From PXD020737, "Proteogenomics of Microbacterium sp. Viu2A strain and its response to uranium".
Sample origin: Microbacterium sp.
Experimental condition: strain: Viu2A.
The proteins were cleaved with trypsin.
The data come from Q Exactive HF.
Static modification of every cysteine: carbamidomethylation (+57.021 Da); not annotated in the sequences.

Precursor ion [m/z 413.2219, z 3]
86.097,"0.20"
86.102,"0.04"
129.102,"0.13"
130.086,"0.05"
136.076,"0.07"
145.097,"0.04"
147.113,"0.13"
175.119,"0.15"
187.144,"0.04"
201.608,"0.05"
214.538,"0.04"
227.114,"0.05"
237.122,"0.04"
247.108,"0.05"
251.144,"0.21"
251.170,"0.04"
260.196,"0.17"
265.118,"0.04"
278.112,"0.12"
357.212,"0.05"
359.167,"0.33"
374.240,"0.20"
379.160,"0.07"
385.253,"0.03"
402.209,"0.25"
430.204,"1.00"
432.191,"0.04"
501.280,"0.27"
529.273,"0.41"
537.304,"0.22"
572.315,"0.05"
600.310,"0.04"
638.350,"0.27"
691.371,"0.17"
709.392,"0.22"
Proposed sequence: SRDAVATYNLK
How sure: confident, 99%
Mods: none
Elemental formula: C53H88N16O18
Matched intensity: 87%
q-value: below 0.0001
Peak assignments: 86.097 (immonium L/I), 129.102 (y1-H2O), 130.086 (y1-NH3), 136.076 (immonium Y), 147.113 (y1), 227.114 (b2-NH3), 237.122 (internal-TY-CO), 247.108 (internal-TY-H2O), 260.196 (y2), 265.118 (internal-TY), 278.112 (internal-YN), 357.212 (y3-NH3), 359.167 (b3), 374.240 (y3), 379.160 (internal-TYN), 402.209 (a4), 430.204 (b4), 501.280 (a5), 529.273 (b5), 537.304 (y4), 572.315 (a6), 600.310 (b6), 638.350 (y5), 691.371 (y6-H2O), 709.392 (y6)